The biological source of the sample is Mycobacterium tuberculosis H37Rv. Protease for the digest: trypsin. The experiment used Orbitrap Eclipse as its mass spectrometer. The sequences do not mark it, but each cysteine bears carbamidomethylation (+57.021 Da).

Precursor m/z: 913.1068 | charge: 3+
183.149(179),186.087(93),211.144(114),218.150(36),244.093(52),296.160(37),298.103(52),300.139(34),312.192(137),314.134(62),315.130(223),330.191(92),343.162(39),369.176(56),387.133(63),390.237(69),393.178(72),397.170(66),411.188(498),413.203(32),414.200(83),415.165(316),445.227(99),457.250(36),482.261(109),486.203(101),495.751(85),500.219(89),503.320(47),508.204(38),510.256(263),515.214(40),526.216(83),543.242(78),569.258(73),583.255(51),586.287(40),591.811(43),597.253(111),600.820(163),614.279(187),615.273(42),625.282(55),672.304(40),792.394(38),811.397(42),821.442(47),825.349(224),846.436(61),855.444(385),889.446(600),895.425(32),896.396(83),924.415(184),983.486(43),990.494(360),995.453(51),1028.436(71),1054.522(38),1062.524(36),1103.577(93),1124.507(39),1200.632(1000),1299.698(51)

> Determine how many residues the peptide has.
It has 26 residues.

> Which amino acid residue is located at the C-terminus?
The residue is lysine (K).

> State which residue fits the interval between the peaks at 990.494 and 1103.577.
The residue matching the gap of 113.083 is leucine or isoleucine (L/I), residue mass 113.084.

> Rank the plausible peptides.
ANEVEAPMADPPTDVPITPCELTAAK - 99%

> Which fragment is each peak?
ion	m/z
int. PI-CO	183.15
b2	186.09
int. PI	211.14
y2	218.15
int. NE	244.09
int. PPT	296.16
b3-NH3	298.10
int. APM	300.14
int. PIT	312.19
int. PTD	314.13
b3	315.13
int. NEV	343.16
int. PCE	387.13
y4	390.24
b4-NH3	397.17
int. DPPT	411.19
int. PTDV	413.20
b4	414.20
int. PMAD	415.17
y8 2+	445.23
y9 2+	495.75
int. PCEL	500.22
y5	503.32
int. PPTDV	510.26
b5-NH3	526.22
b5	543.24
a6	586.29
y11-H2O 2+	591.81
b6-NH3	597.25
y11 2+	600.82
b6	614.28
int. PCELTA	672.30
y7	792.39
b8-NH3	825.35
y16-H2O 2+	846.44
y16 2+	855.44
y8	889.45
y9	990.49
b10	1028.44
y20 2+	1062.52
y10	1103.58
y11	1200.63
y12	1299.70

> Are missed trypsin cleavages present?
No site was missed.

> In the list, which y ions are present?
y2, y4, y5, y7, y8, y9, y10, y11, y12, y16 and y20.

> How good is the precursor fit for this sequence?
The calculated m/z is 913.1068, so the error is 0.0 ppm.